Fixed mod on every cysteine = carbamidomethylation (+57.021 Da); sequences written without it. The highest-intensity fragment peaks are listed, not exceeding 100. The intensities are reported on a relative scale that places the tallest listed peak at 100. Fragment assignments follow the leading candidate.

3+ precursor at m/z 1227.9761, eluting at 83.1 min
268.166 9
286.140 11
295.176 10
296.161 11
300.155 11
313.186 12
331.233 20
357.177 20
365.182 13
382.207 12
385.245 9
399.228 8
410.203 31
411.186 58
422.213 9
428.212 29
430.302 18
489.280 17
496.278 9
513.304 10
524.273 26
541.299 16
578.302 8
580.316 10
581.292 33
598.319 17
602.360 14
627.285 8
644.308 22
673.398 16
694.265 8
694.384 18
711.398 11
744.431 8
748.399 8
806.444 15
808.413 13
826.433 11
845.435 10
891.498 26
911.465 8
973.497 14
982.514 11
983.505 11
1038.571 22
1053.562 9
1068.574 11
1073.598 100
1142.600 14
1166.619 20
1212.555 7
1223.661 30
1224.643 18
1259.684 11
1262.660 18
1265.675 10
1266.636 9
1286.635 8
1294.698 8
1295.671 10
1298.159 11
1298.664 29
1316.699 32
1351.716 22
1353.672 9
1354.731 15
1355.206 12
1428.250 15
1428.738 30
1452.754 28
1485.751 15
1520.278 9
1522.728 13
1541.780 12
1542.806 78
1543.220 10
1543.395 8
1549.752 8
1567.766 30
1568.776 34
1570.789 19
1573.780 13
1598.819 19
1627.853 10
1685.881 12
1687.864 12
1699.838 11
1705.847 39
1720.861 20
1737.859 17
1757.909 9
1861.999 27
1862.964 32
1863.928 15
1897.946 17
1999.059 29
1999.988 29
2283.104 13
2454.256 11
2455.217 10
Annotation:
ion	m/z
y3	331.233
y4	430.302
y7	806.444
y10	1073.598
y11	1259.684
y12	1316.699
y14	1542.806
y15	1705.847
y24^2	1262.660
y25^2	1298.159
y26^2	1354.731
y27^2	1428.250
y28^2	1485.751
y30^2	1570.789
b3	313.186
b4	428.212
b5	541.299
b6	598.319
b7	711.398
b8	826.433
b9	973.497
b30^2	1568.776
y12-H2O	1298.664
y13-NH3	1428.738
y15-H2O	1687.864
b3-H2O	295.176
b3-NH3	296.161
b4-H2O	410.203
b4-NH3	411.186
b5-NH3	524.273
b6-H2O	580.316
b6-NH3	581.292
b7-NH3	694.384
b8-H2O	808.413
b10-H2O	1068.574
b25-H2O^2	1295.671
a5	513.304
PGL internal	268.166
DLG internal	286.140
IAD internal	300.155
ADLG internal	357.177
PGLN internal	382.207
GNIH internal	422.213
PGLNFD internal	644.308
Interpretation: QIADLGIDFLAAGIGNIHGVYPEGWPGLNFDVLAK via the M+1 peak (prob. 0.55); alternatively QIADLGIDFLAAGIGN(deam)IHGVYPEGWPGLNFDVLAK (prob. 0.20)
A deamidated peptide is hard to tell from a heavier isotope of the unmodified one.
Observed mass: 3680.906 Da (M+1 peak)

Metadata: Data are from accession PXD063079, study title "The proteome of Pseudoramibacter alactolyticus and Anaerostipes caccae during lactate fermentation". The study's record names Anaerostipes caccae and Pseudoramibacter alactolyticus. Sample conditions: material: cells; time: mid-exponential phase. Digestion was done with trypsin. The peptide ions were fragmented by HCD; the mass spectrometer was Q Exactive.